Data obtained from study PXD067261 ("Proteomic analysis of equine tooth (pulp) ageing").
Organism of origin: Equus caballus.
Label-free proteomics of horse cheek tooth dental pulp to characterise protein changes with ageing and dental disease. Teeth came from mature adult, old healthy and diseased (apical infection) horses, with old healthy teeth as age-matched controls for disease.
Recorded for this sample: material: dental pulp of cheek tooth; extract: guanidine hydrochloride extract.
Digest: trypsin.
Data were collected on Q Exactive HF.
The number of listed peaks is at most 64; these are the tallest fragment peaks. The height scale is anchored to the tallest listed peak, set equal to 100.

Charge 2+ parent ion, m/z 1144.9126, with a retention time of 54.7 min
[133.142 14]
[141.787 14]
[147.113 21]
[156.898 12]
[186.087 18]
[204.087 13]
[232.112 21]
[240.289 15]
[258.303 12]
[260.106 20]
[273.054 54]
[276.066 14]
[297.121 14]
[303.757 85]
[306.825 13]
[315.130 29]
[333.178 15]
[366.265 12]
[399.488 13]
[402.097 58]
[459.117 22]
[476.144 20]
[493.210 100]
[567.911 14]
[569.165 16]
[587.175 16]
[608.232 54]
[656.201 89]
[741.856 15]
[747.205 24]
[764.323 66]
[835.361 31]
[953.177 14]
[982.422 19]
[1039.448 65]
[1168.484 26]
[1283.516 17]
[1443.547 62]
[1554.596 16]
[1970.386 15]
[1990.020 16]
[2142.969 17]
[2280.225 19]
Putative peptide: C(pyrocam)EEGQC(cam)VC(cam)DEGFAGVDC(cam)GEK
Certainty: 75%
Runners-up: none close
Assignments: [(147.113, "y1"), (333.178, "y3"), (493.210, "y4"), (608.232, "y5"), (764.323, "y7"), (835.361, "y8"), (982.422, "y9"), (1039.448, "y10"), (1168.484, "y11"), (1283.516, "y12"), (1443.547, "y13"), (273.054, "b2"), (402.097, "b3"), (459.117, "b4"), (587.175, "b5"), (747.205, "b6"), (569.165, "b5-H2O"), (186.087, "int. GQ"), (232.112, "int. C(cam)V-CO"), (260.106, "int. C(cam)V"), (276.066, "int. C(cam)D"), (297.121, "int. EGQ-H2O"), (315.130, "int. EGQ")]